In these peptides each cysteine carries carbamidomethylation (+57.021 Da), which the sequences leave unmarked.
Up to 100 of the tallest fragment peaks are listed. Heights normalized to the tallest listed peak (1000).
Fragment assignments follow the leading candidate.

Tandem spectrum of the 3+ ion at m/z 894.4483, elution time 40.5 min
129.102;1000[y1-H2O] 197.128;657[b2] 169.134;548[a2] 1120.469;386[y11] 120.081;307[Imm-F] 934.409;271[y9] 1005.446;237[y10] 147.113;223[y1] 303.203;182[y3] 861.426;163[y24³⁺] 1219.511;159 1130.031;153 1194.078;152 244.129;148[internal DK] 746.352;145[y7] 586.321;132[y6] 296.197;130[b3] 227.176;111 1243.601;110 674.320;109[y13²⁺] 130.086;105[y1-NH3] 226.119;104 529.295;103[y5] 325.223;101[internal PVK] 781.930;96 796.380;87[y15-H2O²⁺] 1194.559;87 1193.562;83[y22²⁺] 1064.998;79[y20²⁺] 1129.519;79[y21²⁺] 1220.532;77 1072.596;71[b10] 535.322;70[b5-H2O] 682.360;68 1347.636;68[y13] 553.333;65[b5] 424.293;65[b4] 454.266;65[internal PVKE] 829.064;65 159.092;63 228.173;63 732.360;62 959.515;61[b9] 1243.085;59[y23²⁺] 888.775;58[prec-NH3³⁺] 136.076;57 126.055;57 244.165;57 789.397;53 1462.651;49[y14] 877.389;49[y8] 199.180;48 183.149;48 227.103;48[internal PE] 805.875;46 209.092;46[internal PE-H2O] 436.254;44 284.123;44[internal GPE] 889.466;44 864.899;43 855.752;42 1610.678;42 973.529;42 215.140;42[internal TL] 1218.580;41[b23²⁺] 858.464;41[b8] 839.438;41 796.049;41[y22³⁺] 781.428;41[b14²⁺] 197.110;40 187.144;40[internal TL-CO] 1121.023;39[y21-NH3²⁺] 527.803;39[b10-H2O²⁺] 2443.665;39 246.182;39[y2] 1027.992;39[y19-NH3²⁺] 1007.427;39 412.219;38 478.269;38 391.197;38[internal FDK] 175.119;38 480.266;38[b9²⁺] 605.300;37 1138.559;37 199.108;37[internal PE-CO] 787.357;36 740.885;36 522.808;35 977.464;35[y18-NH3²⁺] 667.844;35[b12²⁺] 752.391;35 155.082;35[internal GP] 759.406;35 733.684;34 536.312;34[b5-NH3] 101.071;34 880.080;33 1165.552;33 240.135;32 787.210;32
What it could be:
* VPVKEGTFTLFDKVDAGMCGPEGVK | 0.99
Calculated monoisotopic mass: 2680.3241 Da
Precursor mass error: -0.4 ppm
Explained intensity: 71%
Cleavages seen: 20 of 24
Protein match: Hemopexin (hpxa, A0A1S3PQV6)
Protein positions: 387-411
Organism: Salmo salar
Observed mass: 2680.323 Da
Order not shown by the fragments: G6-F8, K13-V14, P21-E22

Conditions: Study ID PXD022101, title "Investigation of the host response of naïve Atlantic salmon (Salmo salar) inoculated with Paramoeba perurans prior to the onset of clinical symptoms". In terms of species, the sample is from Salmo salar. Recorded for this sample: material: blood serum. Digestion was done with trypsin. Mass spectrometer Q Exactive, fragmentation HCD.